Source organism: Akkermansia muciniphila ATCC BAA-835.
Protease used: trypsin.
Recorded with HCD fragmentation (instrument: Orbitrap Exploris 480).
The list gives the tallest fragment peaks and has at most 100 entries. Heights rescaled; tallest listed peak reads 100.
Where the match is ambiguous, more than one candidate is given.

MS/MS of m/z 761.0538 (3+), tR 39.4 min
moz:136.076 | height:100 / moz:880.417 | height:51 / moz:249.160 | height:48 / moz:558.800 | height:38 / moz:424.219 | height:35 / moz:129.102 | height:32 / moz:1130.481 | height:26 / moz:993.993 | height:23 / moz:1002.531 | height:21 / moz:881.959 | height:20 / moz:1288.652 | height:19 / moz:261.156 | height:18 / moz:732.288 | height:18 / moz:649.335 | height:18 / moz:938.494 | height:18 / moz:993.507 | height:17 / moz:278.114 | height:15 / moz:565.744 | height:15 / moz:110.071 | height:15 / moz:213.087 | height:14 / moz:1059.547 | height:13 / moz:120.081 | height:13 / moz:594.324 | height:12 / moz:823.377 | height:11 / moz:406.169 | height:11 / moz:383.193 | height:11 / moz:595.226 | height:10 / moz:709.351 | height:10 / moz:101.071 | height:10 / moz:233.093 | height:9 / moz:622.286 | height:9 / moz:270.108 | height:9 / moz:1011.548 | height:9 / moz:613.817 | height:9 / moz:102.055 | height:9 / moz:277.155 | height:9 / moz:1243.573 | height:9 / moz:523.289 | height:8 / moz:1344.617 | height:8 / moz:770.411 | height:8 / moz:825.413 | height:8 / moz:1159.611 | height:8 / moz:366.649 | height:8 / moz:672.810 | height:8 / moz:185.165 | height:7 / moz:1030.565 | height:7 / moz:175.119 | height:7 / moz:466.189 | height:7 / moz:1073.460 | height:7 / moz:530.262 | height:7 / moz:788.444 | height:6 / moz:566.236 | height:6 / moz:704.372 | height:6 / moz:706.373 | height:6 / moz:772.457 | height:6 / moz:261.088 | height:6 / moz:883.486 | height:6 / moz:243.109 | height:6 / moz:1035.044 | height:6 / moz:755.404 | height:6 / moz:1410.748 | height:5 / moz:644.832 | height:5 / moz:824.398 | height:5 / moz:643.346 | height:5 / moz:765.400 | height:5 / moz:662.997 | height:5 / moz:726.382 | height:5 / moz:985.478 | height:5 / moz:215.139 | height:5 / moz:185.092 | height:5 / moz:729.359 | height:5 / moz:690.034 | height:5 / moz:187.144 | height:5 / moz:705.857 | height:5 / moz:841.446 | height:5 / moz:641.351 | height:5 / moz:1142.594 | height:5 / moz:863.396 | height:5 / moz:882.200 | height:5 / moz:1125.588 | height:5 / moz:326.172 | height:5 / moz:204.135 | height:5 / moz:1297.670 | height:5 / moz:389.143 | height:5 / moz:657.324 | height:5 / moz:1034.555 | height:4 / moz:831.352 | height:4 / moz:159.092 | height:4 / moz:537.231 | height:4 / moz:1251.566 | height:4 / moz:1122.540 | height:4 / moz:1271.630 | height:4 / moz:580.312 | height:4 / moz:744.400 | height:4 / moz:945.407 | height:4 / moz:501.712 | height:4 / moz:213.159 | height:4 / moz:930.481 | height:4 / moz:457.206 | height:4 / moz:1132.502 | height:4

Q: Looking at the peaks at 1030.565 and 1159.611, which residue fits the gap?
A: A difference of 129.046 is observed; it matches glutamate (E), residue mass 129.043.

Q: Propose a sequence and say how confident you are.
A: YNQLLRIEEELGNDAVYGGK
Estimated confidence: high
Alternative assignments: none found

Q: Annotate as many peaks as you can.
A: y2 = 204.135, y3 = 261.156, y4 = 424.219, y5 = 523.289, y6 = 594.324, y7 = 709.351, y9 = 880.417, y10 = 993.507, y11 = 1122.540, y15++ = 825.413, y16++ = 881.959, y17++ = 938.494, y18++ = 1002.531, y19++ = 1059.547, b2 = 278.114, b3 = 406.169, b6 = 788.444, b8 = 1030.565, b9 = 1159.611, b9++ = 580.312, b10 = 1288.652, b10++ = 644.832, y1-H2O = 129.102, y9-NH3 = 863.396, b2-NH3 = 261.088, b3-NH3 = 389.143, b9-NH3 = 1142.594, b10-NH3 = 1271.630, internal-NQ = 243.109, imm. Q = 101.071, imm. E = 102.055, imm. Y = 136.076
Probably mixed in: YLPDLGIAHHTIGNALKPGDLFLTLGAGNVHECGMR (5+), giving y1 = 175.119, b2 = 277.155, y4 = 466.189, y6 = 732.288, y8 = 945.407, y10 = 1073.460, y11 = 1130.481, y12 = 1243.573, y13 = 1344.617